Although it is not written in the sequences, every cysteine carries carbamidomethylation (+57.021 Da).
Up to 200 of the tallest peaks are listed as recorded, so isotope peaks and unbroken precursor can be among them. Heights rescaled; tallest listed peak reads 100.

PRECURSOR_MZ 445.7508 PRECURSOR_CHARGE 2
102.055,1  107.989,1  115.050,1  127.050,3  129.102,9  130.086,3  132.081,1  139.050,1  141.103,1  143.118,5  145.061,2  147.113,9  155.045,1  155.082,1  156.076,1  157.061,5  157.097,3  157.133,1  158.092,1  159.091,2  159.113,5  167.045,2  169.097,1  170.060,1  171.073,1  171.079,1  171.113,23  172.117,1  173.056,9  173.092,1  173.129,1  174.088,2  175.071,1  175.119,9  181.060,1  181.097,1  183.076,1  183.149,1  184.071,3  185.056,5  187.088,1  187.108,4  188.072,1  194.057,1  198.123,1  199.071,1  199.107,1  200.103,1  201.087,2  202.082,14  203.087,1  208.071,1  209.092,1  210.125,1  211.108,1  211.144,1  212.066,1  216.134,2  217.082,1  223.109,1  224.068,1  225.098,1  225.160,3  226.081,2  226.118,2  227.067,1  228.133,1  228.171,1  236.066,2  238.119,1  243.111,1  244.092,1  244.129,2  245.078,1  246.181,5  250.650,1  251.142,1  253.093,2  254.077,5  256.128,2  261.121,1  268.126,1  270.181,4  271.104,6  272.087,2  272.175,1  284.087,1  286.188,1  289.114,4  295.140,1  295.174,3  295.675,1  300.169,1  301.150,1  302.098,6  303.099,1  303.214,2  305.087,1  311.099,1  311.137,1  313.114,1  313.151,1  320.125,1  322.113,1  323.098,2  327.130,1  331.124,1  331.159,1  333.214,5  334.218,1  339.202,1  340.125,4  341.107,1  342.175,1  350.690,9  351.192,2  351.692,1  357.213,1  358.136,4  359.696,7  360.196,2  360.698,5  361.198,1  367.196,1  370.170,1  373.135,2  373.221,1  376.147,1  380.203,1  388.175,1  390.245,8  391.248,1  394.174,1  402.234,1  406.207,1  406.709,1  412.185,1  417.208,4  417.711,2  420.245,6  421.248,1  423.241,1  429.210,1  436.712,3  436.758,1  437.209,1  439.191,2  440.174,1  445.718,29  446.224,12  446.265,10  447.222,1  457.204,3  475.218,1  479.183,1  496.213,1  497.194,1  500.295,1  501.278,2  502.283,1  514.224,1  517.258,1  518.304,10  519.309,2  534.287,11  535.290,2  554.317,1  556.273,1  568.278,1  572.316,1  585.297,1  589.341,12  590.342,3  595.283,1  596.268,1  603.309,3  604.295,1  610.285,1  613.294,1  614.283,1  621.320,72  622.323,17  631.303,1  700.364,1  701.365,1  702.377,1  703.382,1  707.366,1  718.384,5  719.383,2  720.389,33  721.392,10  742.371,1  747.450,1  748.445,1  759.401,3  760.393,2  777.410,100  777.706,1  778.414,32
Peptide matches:
1. LGVSNSSVK: 99%
PTMs: none | Mass error: +0.2 ppm | Intensity explained: 59% | From protein: Malate dehydrogenase (MGAL_10B049307, Q3S892) | Protein positions: 171-179 | Organism: Mytilus galloprovincialis | Residues the ladder does not order: none
Fragment matches: 129.102: y1-18; 130.086: y1-17; 143.118: a2; 147.113: y1; 157.061: internal SS-18; 157.097: internal GV; 159.113: internal VS-28; 169.097: internal VS-18; 171.113: b2; 172.117: b2 iso1; 174.088: internal SN-28; 175.071: internal SS; 184.071: internal SN-18; 187.108: internal VS; 202.082: internal SN; 203.087: internal SN iso1; 226.118: internal GVS-18; 228.171: y2-18; 244.129: internal GVS; 246.181: y2; 270.181: b3; 271.104: internal SNS-18; 289.114: internal SNS; 301.150: internal VSN; 333.214: y3; 334.218: y3 iso1; 339.202: b4-18; 357.213: b4; 376.147: internal SNSS; 380.203: y8-18^2+; 402.234: y4-18; 420.245: y4; 421.248: y4 iso1; 517.258: y5-17; 534.287: y5; 535.290: y5 iso1; 603.309: y6-18; 604.295: y6-17; 621.320: y6; 622.323: y6 iso1; 702.377: y7-18; 703.382: y7-18 iso1; 720.389: y7; 721.392: y7 iso1; 759.401: y8-18; 777.410: y8; 778.414: y8 iso1

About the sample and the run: The specimen is from Mytilus galloprovincialis. Sample conditions: material: digestive gland. Enzymatic digestion was performed using trypsin. The measurements were made on LTQ Orbitrap Velos.